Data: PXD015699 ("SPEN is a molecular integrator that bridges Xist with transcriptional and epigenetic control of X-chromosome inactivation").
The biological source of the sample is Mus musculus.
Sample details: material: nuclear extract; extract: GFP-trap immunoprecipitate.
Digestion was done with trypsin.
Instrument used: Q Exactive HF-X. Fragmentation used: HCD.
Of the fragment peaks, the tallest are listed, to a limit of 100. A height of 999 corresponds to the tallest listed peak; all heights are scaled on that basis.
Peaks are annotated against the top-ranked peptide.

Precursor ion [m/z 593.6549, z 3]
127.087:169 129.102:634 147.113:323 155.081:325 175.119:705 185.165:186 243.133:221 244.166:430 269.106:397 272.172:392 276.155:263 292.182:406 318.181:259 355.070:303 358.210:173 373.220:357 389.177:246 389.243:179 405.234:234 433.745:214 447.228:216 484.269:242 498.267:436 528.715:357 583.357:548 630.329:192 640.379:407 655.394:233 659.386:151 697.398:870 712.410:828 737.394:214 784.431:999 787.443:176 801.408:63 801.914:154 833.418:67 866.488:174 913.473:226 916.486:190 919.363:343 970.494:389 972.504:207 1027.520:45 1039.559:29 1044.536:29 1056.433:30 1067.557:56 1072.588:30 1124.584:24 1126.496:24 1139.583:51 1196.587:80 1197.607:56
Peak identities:
y1 175.119
y2 272.172
y3 373.220
y5 583.357
y5++ 292.182
y6 640.379
y7 697.398
y8 784.431
y9 913.473
y10 970.494
y11 1067.557
b6 655.394
b7 712.410
b8++ 405.234
b9 866.488
b9++ 433.745
b10++ 498.267
b12 1139.583
internal GP-CO 127.087
internal GP 155.081
Suggested sequence: KVRGDVGPGESGGPLTPR
Confidence: 99%
Mods: none
Calculated mass: 1777.9435 Da
Precursor error: -0.4 ppm
Share of listed intensity explained: 55%
Taxon: Mus musculus
Measured neutral mass: 1777.943 Da